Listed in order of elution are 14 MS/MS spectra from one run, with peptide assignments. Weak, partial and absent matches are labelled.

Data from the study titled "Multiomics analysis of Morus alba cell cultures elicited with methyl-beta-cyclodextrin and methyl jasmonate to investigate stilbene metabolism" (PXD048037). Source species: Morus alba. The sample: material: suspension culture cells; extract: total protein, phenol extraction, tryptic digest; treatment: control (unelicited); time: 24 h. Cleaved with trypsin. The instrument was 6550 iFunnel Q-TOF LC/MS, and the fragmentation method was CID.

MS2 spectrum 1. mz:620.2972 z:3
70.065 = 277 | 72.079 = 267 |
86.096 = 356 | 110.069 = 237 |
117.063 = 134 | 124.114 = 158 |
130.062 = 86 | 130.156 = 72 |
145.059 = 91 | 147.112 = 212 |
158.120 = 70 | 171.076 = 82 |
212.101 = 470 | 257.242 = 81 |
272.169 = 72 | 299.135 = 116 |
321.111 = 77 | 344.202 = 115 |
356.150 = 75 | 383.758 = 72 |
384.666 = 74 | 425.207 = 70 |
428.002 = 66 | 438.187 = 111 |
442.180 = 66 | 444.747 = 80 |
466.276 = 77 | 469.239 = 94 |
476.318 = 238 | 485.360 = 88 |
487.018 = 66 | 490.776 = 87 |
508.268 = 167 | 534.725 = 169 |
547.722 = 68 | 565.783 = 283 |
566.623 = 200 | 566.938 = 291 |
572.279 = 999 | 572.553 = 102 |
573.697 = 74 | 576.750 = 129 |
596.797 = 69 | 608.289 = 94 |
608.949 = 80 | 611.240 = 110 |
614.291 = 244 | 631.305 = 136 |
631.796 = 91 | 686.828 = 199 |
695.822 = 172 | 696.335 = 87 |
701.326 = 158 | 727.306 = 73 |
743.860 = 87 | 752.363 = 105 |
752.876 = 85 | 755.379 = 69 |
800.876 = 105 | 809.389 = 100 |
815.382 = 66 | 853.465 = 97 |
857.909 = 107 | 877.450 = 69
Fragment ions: y8^2 508.268, y9^2 +D 565.783, y10^2 +M 631.305, y11^2 +E 695.822, y12^2 +I 752.363, y13^2 +N 809.389, y14^2 +P 857.909, y14^3 572.279, b2 +GS 145.059, b4 +PN 356.150, b5 +I 469.239, y11-H2O^2 686.828, y12-NH3^2 743.860, y13-NH3^2 800.876, parent-H2O^3 614.291, internal SPN 299.135, P immonium 70.065, V immonium 72.079, L/I immonium 86.096, H immonium 110.069
Possible sequences:
#1 GSPNIEMDEHTFLVNR - 0.90

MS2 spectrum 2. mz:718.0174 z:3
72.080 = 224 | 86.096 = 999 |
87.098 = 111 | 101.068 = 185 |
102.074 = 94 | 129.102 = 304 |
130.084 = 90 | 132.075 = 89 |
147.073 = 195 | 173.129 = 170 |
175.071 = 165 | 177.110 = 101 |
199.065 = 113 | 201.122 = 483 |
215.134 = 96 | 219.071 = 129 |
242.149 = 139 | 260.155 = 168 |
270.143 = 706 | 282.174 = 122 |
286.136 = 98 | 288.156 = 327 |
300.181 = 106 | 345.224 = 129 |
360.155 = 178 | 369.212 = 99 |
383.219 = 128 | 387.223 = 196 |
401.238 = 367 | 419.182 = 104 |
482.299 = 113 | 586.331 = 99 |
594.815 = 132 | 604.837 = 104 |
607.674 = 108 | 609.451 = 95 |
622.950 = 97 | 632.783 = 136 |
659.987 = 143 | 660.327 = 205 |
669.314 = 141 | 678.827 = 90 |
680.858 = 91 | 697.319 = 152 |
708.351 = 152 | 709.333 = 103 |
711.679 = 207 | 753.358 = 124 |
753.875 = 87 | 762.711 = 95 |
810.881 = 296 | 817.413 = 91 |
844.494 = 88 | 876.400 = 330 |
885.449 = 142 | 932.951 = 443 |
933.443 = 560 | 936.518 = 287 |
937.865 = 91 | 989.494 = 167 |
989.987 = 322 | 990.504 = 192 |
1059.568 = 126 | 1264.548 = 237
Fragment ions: y10 1264.548, y10^2 632.783, y12^2 +IK 753.358, y13^2 +D 810.881, y14^2 +M 876.400, y15^2 +L 932.951, y16^2 +I 989.494, y16^3 659.987, b2 +SS 175.071, b3 +I 288.156, b4 +L 401.238, y1-H2O 129.102, y1-NH3 130.084, b3-H2O 270.143, internal LMD 360.155, L/I immonium 86.096, y16^3 M+1 660.327
Possible sequences:
#1 SSILMDIKPWDDETDMKK - 0.90

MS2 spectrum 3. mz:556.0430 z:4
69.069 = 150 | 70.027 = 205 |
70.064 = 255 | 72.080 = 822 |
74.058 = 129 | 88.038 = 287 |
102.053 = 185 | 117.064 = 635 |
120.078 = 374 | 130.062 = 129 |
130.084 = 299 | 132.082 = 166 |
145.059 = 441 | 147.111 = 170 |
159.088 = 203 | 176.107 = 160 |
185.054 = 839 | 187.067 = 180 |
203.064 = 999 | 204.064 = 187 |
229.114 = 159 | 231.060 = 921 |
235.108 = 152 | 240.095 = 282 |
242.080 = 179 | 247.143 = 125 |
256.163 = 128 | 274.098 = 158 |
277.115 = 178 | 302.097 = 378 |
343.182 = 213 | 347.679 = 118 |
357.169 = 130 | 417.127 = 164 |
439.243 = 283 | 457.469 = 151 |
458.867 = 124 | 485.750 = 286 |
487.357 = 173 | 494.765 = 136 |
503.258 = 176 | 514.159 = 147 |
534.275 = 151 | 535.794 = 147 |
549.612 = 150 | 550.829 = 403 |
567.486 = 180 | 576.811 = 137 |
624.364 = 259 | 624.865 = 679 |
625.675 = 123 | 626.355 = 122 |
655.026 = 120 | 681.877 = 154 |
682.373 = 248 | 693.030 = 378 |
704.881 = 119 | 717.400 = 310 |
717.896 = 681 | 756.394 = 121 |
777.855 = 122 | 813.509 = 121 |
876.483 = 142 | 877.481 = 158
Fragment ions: y1 +K 147.111, y1^2 74.058, y7 876.483, y8^2 +E 503.258, y9^2 +F 576.811, y16^3 625.675, y18^3 +DS 693.030, b2 +GS 145.059, b10^2 485.750, y1-NH3 130.084, b3-H2O 242.080, a2 117.064, internal GVV 256.163, P immonium 70.064, V immonium 72.080, D immonium 88.038, E immonium 102.053, F immonium 120.078, y7 M+1 877.481
Possible sequences:
#1 GSDSRPLTGVVFEPFEEVKK - 0.90

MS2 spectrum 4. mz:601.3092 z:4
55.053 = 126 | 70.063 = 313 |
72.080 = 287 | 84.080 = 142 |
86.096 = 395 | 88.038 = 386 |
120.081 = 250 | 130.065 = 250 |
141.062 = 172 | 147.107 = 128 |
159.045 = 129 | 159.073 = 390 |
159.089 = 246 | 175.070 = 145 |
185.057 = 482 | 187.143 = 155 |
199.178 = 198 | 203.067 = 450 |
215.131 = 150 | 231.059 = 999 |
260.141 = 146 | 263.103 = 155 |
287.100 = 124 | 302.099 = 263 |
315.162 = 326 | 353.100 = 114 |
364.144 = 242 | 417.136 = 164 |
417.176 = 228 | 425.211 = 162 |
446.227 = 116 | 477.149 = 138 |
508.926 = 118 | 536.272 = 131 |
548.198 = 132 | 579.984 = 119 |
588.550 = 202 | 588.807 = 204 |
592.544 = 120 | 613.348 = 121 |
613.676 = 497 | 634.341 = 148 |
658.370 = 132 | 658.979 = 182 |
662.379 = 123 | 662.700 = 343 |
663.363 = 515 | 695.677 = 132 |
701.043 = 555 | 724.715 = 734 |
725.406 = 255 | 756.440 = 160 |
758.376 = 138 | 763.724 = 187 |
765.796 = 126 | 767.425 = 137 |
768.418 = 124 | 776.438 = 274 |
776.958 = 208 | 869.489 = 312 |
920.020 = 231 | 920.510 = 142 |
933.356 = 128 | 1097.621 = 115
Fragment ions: y3 +PQA 315.162, y6 +WEK 758.376, y13^2 776.438, y14^2 +W 869.489, y14^3 579.984, y15^2 +T 920.020, y15^3 613.676, y16^3 +F 662.700, y17^3 +D 701.043, y18^3 +A 724.715, b2 +DD 231.059, b3 +A 302.099, a1 88.038, a2 203.067, internal DF 263.103, internal TWE 417.176, P immonium 70.063, V immonium 72.080, K-NH3 immonium 84.080, L/I immonium 86.096, F immonium 120.081
Possible sequences:
#1 DDADFTWEVVKPLKWEKPQA - 0.90

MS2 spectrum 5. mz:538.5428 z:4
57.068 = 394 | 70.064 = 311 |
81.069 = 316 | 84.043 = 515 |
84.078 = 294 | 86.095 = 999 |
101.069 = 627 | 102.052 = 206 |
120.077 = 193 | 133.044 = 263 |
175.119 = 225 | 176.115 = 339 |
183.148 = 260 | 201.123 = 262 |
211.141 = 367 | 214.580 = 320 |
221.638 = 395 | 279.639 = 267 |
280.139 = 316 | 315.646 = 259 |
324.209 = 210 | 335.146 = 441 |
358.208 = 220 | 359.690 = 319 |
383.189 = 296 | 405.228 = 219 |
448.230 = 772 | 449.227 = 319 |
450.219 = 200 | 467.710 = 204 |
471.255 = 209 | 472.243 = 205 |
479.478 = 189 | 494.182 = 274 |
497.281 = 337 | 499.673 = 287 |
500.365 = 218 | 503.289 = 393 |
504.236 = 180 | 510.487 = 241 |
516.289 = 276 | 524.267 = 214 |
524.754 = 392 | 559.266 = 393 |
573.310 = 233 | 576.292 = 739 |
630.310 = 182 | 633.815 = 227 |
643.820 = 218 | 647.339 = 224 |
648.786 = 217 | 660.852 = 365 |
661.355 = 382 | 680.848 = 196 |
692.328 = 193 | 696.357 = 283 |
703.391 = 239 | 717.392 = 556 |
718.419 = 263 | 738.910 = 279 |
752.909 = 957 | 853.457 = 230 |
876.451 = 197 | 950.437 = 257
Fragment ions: y1 +R 175.119, y2 +C(+57.02) 335.146, y3 +I 448.230, y4 +Q 576.292, y5 +A 647.339, y6^2 +A 359.690, y9^2 +SEI 524.267, b2 +IP 211.141, b13^2 660.852, b14^2 +I 717.392, b15^2 +A 752.909, y4-NH3 559.266, y4-NH3^2 280.139, y5-NH3 630.310, y8-NH3^2 472.243, a2 183.148, P immonium 70.064, E-H2O immonium 84.043, L/I immonium 86.095, C(cam) immonium 133.044, b13^2 M+1 661.355
Possible sequences:
#1 IPLFSAAGLPHSEIAAQIC(+57.02)R - 0.90

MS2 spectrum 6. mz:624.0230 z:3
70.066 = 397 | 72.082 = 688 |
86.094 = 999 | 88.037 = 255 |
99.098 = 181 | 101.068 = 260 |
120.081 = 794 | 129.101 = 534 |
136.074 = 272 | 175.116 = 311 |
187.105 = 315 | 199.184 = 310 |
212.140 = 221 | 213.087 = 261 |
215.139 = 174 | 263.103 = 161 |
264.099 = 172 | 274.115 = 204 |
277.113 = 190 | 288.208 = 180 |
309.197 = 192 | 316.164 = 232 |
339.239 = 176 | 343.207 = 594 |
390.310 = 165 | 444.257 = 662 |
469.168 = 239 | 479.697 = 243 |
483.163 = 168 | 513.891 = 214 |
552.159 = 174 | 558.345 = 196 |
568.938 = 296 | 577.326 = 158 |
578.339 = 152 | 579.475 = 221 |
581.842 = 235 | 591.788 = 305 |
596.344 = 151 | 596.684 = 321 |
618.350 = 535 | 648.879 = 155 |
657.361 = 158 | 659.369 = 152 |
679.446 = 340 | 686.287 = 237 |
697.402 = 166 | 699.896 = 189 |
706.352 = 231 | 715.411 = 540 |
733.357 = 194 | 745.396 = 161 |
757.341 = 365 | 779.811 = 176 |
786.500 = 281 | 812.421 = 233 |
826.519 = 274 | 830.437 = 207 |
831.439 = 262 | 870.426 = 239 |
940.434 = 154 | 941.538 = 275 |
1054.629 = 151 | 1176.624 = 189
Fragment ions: y1 +R 175.116, y3 +AP 343.207, y4 +T 444.257, y7 +GTL 715.411, y8 +D 830.437, b7 679.446, b8 +F 826.519, b9 +D 941.538, b13^2 657.361, y7-H2O 697.402, y8-H2O 812.421, parent-NH3^3 618.350, internal TL 215.139, internal FD 263.103, P immonium 70.066, V immonium 72.082, L/I immonium 86.094, F immonium 120.081
Possible sequences:
#1 KPGVIALFDVDGTLTAPR - 0.99

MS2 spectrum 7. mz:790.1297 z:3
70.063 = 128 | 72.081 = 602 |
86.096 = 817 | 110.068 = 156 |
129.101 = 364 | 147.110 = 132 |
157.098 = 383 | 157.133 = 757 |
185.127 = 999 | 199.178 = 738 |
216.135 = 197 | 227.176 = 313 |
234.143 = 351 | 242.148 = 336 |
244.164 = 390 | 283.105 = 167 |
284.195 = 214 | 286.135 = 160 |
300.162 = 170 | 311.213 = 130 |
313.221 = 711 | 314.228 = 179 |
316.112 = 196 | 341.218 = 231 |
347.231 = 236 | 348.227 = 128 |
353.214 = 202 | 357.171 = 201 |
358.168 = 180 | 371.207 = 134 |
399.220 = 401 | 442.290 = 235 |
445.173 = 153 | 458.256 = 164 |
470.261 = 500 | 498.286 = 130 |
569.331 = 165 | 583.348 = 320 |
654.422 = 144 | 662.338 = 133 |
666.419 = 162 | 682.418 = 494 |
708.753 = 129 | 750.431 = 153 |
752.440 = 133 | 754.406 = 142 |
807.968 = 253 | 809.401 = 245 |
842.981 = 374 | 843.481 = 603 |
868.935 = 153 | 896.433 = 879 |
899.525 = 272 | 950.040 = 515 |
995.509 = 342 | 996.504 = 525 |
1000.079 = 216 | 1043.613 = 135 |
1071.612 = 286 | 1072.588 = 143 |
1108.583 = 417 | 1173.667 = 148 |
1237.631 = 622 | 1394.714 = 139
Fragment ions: y1 +K 147.110, y2 +P 244.164, y10 1173.667, y14^2 750.431, y16^2 +AN 842.981, y17^2 +I 899.525, y21^2 1071.612, b2 +LL 227.176, b3 +G 284.195, b19^2 950.040, y1-H2O 129.101, b4-H2O 353.214, b7-H2O 666.419, a2 199.178, P immonium 70.063, V immonium 72.081, L/I immonium 86.096, y16^2 M+1 843.481
Possible sequences:
#1 LLGSVTIANGGVLPNIHQNLLPK - 0.90
Apparently also in the isolation window: AIGVELVSFDEALSK (2+, m/z 789.43): b2 185.127, y2 234.143, b3 242.148, b4 341.218, y3 347.231, b5 470.261, b6 583.348, y6 662.338, y7 809.401, y8 896.433, y9 995.509, y10 1108.583, y11 1237.631

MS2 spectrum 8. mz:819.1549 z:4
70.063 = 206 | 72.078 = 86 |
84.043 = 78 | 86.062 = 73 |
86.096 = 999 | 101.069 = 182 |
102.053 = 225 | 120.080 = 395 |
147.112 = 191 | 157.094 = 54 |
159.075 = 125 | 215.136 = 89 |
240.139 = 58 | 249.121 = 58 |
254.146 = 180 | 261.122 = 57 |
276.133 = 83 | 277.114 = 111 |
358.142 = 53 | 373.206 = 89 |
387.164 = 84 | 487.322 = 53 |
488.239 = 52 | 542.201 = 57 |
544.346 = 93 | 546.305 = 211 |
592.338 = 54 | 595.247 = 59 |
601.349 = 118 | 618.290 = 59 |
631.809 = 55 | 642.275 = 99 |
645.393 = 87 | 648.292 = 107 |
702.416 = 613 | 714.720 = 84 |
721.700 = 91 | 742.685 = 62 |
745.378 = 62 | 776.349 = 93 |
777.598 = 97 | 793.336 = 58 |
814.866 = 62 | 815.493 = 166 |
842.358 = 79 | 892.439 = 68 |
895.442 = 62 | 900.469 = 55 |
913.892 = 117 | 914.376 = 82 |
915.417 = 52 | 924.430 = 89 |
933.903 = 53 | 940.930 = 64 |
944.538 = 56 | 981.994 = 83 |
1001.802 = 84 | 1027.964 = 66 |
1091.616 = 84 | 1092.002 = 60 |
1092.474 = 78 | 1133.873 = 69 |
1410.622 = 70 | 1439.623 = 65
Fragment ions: y1 +K 147.112, y4 +QVI 487.322, y5 +G 544.346, y6 +T 645.393, y7 +G 702.416, y8 +L 815.493, y9 +E 944.538, y10 +F 1091.616, y10^2 546.305, b2 +GT 159.075, b4 +LT 373.206, b5 +D 488.239, b8 +GTV 745.378, b9 +F 892.439, b19^2 1027.964, b20^2 +Q 1092.002, b3-H2O 254.146, b17-H2O^2 913.892, b17-NH3^2 914.376, internal QF 276.133, P immonium 70.063, V immonium 72.078, E-H2O immonium 84.043, L/I immonium 86.096, Q immonium 101.069, F immonium 120.080
Possible sequences:
#1 GTLTDGTVFDSSYDRNDPIQFELGTGQVIK - 0.90

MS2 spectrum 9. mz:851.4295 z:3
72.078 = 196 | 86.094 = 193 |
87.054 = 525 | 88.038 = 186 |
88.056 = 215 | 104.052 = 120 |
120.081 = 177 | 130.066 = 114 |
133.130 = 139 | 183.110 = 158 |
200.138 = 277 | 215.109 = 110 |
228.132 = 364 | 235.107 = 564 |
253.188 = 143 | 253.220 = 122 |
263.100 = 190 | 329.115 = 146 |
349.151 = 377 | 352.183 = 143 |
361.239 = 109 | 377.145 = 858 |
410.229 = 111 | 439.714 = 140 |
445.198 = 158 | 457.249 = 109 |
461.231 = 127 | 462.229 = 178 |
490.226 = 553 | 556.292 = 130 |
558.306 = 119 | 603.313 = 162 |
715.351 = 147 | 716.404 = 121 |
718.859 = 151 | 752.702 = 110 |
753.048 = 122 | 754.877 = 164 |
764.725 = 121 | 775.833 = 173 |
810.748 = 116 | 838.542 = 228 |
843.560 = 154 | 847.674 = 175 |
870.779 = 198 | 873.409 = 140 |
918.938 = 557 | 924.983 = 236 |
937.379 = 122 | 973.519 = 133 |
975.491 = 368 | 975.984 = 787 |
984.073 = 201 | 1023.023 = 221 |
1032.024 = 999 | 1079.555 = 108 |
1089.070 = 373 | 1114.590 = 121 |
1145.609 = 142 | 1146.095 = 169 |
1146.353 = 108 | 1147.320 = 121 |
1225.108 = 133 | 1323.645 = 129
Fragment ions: y11 1323.645, y12^2 +I 718.859, y16^2 918.938, y17^2 +L 975.491, y18^2 +L 1032.024, y20^2 +NI 1145.609, b2 +DF 263.100, b3 +N 377.145, b4 +I 490.226, b5 +L 603.313, b6 +L 716.404, y18-H2O^2 1023.023, y19-H2O^2 1079.555, a1 88.038, a2 235.107, a3 349.151, internal NI-CO 200.138, internal NI 228.132, V immonium 72.078, L/I immonium 86.094, N immonium 87.054, F immonium 120.081, y17^2 M+1 975.984
Possible sequences:
#1 DFNILLDDVAITHLSYSPEFSR - 0.90

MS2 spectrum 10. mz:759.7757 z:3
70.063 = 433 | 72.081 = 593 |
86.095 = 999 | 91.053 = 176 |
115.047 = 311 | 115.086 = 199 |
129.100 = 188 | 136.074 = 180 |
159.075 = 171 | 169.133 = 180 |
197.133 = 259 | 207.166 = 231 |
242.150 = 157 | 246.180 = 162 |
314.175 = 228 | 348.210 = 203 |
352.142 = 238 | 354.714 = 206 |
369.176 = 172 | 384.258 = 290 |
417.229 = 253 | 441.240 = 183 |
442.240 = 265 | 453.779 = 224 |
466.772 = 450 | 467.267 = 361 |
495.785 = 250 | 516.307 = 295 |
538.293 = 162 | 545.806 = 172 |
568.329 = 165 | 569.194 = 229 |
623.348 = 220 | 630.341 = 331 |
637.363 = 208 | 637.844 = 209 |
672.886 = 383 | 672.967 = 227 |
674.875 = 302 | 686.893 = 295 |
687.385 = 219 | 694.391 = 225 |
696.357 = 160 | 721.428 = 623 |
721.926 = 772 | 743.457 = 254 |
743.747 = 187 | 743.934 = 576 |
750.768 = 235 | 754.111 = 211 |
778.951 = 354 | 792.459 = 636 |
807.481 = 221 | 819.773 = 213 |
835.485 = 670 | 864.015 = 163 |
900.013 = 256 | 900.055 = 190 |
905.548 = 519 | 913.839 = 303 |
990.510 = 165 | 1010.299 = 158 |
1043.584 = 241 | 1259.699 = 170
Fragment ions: y2 +VK 246.180, y7 721.428, y8 +A 792.459, y9 +I 905.548, y16^2 721.926, b8 835.485, b9^2 +P 466.772, b10^2 +V 516.307, b14 1259.699, b15^2 +L 686.893, b17^2 +IA 778.951, b19^2 +GI 864.015, parent-NH3^3 754.111, internal IAG 242.150, P immonium 70.063, V immonium 72.081, L/I immonium 86.095, Y immonium 136.074
Possible sequences:
#1 GPLHAIFVPVGGGGLIAGIAAYVK - 0.90

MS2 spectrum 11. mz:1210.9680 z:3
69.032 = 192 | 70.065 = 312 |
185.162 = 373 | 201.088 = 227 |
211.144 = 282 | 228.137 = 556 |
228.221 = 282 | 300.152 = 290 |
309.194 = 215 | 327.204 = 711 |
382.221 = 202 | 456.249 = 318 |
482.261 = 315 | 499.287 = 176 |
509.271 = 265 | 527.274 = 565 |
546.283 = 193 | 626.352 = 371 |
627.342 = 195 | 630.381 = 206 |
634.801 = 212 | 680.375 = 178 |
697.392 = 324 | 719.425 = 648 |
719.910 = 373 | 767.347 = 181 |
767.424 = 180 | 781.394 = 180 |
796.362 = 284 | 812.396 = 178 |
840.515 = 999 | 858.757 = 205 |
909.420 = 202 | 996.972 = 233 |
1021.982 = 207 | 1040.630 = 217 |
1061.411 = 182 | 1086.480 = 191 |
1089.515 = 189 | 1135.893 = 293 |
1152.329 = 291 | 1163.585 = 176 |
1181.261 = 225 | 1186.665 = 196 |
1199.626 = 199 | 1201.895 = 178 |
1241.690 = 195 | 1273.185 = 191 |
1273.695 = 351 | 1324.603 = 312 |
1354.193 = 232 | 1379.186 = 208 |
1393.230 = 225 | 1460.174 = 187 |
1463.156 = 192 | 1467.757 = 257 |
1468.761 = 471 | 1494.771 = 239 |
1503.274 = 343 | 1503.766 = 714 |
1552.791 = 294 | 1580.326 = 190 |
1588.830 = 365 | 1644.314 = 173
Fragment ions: y6 630.381, y8 +PI 840.515, y10 +TV 1040.630, y12 +NS 1241.690, y14^2 +PV 719.425, y24^2 1273.185, y27^2 +DNC(+57.02) 1467.757, y28^2 +A 1503.274, y29^2 +V 1552.791, b2 +NL 228.137, b3 +V 327.204, b4 +E 456.249, b5 +A 527.274, b6 +V 626.352, b7 +A 697.392, b10 +DNC(+57.02) 1086.480, y15-H2O^2 767.424, y28-NH3^2 1494.771, y31-NH3^2 1644.314, b3-H2O 309.194, b5-H2O 509.271, b7-NH3 680.375, b9-NH3 909.420, a5 499.287, internal EA 201.088, internal PI 211.144, internal PIAAE 482.261, P immonium 70.065, y24^2 M+1 1273.695, y28^2 M+1 1503.766
Possible sequences:
#1 NLVEAVADNC(+57.02)PDAFIHIISNPVNSTVPIAAEVLK - 0.90

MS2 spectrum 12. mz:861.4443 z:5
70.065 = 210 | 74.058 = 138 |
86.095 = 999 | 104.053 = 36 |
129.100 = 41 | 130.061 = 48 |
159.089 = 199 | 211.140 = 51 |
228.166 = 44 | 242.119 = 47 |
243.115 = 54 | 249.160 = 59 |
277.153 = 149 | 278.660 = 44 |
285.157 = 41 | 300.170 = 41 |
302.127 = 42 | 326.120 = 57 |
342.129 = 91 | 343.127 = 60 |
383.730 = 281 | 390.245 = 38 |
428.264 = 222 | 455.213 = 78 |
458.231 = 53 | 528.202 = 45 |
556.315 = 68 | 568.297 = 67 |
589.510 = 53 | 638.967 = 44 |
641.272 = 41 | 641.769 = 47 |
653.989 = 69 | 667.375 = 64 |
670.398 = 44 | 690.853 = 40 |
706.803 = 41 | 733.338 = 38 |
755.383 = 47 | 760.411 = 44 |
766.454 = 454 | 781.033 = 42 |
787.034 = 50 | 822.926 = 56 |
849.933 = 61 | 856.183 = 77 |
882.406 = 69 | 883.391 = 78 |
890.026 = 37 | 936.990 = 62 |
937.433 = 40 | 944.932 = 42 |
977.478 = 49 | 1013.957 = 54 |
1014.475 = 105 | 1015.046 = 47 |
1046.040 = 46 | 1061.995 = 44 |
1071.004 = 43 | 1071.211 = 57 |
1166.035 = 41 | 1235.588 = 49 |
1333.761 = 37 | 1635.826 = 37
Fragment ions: y4 428.264, y5 +Q 556.315, y5^2 278.660, y7 +PL 766.454, y7^2 383.730, y12 1333.761, y12^2 667.375, y13^2 +W 760.411, b2 +LY 277.153, b3 +I 390.245, b17^2 1013.957, y28-H2O^2 1635.826, b18-NH3^2 1061.995, a2 249.160, internal IW 300.170, internal PED 342.129, internal PEDL 455.213, internal WPED 528.202, internal PEDLI 568.297, P immonium 70.065, L/I immonium 86.095, W immonium 159.089
Possible sequences:
#1 LYIQTLDPADEDKFDFDILDTTTIWPEDLIPLQPVGR - 0.60

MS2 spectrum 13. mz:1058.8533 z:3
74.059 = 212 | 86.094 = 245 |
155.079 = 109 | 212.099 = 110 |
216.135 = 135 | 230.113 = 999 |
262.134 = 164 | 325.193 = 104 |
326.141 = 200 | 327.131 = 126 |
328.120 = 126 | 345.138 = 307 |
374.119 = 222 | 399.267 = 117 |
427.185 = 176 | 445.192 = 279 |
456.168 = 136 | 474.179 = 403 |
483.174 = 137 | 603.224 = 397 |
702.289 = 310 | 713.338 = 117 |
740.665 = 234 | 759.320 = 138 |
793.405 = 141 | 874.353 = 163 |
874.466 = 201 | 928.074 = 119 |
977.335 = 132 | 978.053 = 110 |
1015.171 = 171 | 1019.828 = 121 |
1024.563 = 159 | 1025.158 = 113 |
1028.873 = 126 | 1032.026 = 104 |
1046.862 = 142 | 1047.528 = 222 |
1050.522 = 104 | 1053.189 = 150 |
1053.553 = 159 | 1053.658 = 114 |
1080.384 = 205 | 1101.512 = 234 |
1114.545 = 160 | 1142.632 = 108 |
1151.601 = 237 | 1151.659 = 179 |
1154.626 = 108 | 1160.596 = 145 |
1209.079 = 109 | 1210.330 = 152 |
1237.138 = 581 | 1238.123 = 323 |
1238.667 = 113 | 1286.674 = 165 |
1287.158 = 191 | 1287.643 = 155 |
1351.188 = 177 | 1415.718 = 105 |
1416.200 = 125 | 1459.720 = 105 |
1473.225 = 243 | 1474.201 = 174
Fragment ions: y1^2 +K 74.059, y7 793.405, y10 +LHV 1142.632, y13 +GEM 1459.720, y18^2 978.053, y24^2 1237.138, y25^2 +V 1286.674, y26^2 +E 1351.188, y27^2 +E 1415.718, y28^2 +D 1473.225, b2 +TQ 230.113, b3 +D 345.138, b4 +E 474.179, b5 +E 603.224, b6 +V 702.289, b7 +G 759.320, b8 +D 874.353, y8-H2O 874.466, b2-H2O 212.099, b3-H2O 327.131, b3-NH3 328.120, b4-H2O 456.168, parent-NH3^3 1053.189, internal DEE 374.119, L/I immonium 86.094
Possible sequences:
#1 TQDEEVGDGTTSVIVLAGEMLHVAEAFIDK - 0.90

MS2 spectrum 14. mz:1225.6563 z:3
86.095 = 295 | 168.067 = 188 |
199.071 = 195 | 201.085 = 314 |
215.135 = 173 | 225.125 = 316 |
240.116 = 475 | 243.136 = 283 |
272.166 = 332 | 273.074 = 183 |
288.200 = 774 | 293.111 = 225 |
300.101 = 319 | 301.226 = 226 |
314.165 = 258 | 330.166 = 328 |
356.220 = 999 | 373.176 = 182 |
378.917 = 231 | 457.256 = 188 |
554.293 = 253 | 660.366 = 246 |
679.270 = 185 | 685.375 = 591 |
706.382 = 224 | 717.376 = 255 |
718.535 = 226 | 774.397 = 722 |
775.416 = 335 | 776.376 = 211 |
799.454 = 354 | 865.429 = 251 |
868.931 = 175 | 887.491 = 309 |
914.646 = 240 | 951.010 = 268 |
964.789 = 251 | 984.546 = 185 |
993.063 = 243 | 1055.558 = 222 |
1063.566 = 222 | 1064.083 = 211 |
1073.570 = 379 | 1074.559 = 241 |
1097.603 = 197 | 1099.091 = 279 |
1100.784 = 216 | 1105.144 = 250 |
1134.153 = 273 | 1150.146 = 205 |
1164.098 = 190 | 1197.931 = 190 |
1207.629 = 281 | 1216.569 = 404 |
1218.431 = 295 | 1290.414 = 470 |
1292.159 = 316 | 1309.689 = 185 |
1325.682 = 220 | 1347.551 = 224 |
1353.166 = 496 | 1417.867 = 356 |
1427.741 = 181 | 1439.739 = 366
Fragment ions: y2 +LR 288.200, y6 660.366, y7 +G 717.376, y8 +G 774.397, y9 +I 887.491, y10 +W 1073.570, y14^2 775.416, y24^2 1325.682, b2 +(+42.01)-SL 243.136, b3 +L 356.220, b6 +TDL 685.375, b19^2 1063.566, b20^2 +A 1099.091, y10-H2O 1055.558, b2-H2O 225.125, b5-H2O 554.293, a2 215.135, internal LTD 330.166, L/I immonium 86.095
Possible sequences:
#1 (+42.01)-SLLTDLLNLNLSDTTDKIIAEYIWIGGSGLDLR - 0.90